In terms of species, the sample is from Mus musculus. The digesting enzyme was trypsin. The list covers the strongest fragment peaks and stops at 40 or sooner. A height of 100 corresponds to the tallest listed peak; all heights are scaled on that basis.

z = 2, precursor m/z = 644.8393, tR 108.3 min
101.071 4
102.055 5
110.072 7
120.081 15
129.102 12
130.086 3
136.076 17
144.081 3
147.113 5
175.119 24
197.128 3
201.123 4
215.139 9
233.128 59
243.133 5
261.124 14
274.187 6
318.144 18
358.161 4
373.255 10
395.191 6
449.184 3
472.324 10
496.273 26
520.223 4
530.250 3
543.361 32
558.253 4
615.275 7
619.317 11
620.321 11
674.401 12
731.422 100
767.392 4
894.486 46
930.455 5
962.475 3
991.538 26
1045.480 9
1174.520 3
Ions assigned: 175.12 y1, 274.19 y2, 373.26 y3, 472.32 y4, 543.36 y5, 674.40 y6, 731.42 y7, 894.49 y8, 991.54 y9, 496.27 y9++, 395.19 b4, 558.25 b5, 615.28 b6, 197.13 int(VP), 233.13 int(PY-CO), 261.12 int(PY), 318.14 int(PYG), 449.18 int(PYGM), 520.22 int(PYGMA), 101.07 Imm-Q, 136.08 Imm-Y
Putative peptide: [Gln->pyro-Glu]-QSVPYGMAVVVR (high, 99%)
Chemical formula: C58H93N15O16S; Precursor mass error: -0.4 ppm; Share of listed intensity explained: 78%; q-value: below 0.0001; Protein match: Junctophilin-2 (Jph2, Q9ET78); Organism: Mus musculus; Measured neutral mass: 1287.664 Da